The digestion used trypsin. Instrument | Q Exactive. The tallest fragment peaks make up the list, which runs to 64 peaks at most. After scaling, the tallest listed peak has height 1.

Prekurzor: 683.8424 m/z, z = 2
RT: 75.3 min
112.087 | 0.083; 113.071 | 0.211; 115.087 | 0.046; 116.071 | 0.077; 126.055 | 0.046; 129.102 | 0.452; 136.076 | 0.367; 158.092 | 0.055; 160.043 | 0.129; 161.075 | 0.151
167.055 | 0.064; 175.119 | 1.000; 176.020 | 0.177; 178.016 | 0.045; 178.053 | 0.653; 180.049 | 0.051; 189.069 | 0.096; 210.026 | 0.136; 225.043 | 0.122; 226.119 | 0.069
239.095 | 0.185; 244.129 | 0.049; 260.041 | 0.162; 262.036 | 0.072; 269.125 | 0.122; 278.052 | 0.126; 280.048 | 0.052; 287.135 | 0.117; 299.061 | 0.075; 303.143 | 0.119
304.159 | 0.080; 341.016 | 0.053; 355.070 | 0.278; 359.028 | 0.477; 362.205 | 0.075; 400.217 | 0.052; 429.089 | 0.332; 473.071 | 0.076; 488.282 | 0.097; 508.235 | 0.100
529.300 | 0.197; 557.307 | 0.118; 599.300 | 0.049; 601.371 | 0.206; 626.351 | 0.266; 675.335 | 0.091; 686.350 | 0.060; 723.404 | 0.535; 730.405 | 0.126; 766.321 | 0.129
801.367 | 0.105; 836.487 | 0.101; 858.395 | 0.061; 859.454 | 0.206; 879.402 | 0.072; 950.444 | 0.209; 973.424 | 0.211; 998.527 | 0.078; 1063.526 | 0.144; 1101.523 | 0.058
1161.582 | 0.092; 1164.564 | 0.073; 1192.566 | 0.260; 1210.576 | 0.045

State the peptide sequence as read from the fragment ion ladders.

In neutral form, the 2+ precursor at m/z 683.8424 has a mass of 1365.670 Da.

In the y series, reading runs from the C-terminus and begins at water plus a proton (19.018):
y1 175.119: +156.101 = R
y2 304.159: +129.040 = E
y4 488.282: +184.123 = tentatively A + L/I, order unknown
y5 601.371: +113.089 = L/I
y6 730.405: +129.034 = E
y7 859.454: +129.049 = E
Difference between MH+ and the last y ion: 507.22 = an unresolved gap

b ladder, read from the N-terminal end, beginning with a proton (1.007):
b2 189.069: +188.062 = tentatively G + M, or S + T, order unknown
b4 508.235: +319.166 = tentatively R + Y, order unknown
b6 766.321: +258.086 = tentatively E + E
b7 879.402: +113.081 = L/I
b8 950.444: +71.042 = A
b9 1063.526: +113.082 = L/I
b10 1192.566: +129.040 = E
From: last b ion; to: whole peptide (MH+ - H2O); difference: 156.10 = R

Partial sequence: [gap 188.062][gap 319.166]EELALER. L is written for L/I.

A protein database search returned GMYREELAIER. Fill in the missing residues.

188.062 = GM (calculated 188.062)
319.166 = YR (calculated 319.164)
Its calculated mass is 1365.671 Da, and the precursor gives 1365.670.

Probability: 0.99
Explained peaks:
- 112.09: R-NH3 immonium
- 136.08: Y immonium
- 158.09: y1-NH3
- 161.08: a2
- 175.12: y1
- 189.07: b2
- 287.14: y2-NH3
- 304.16: y2
- 400.22: y3-NH3
- 488.28: y4
- 508.24: b4
- 601.37: y5
- 675.34: p-NH3(2+)
- 730.41: y6
- 766.32: b6
- 859.45: y7
- 879.40: b7
- 950.44: b8
- 998.53: y8-NH3
- 1063.53: b9
- 1161.58: y9-NH3
- 1192.57: b10